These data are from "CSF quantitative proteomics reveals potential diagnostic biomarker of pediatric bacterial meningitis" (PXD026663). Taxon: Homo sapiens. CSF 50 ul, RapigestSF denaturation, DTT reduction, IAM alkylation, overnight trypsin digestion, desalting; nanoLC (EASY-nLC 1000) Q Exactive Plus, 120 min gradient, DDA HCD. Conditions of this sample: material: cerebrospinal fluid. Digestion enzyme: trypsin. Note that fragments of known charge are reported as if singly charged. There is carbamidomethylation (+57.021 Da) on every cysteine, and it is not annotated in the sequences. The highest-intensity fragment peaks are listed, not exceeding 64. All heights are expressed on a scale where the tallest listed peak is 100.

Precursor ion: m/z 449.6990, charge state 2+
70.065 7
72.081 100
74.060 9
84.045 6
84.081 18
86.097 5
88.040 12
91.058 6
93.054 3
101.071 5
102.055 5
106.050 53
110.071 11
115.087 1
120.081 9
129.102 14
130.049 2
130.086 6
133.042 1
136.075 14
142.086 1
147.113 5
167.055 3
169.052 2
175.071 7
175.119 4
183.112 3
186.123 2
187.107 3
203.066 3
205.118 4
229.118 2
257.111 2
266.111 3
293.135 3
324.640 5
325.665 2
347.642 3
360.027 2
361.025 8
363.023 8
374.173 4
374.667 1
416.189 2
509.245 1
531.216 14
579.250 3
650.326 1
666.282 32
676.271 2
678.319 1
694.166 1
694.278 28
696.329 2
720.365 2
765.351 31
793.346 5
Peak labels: 106.050 = y1, 205.118 = y2, 696.329 = y6, 203.066 = b2, 416.189 = b4, 531.216 = b5, 266.111 = b5++, 694.278 = b6, 347.642 = b6++, 793.346 = b7, 187.107 = y2-H2O, 678.319 = y6-H2O, 765.351 = y7-H2O, 676.271 = b6-H2O, 88.040 = a1, 175.071 = a2, 666.282 = a6, 72.081 = immonium V, 136.075 = immonium Y
Ranking:
  DSGRDYVS 95%
Modifications: none
Formula: C36H55N11O16
Monoisotopic mass: 897.3828 Da
Precursor mass error: +0.7 ppm
Intensity explained: 65%
Cleavages seen: 5 of 7
Species: Homo sapiens
Neutral mass: 897.383 Da
Order not fixed by the main ion series: D1-S2, G3-R4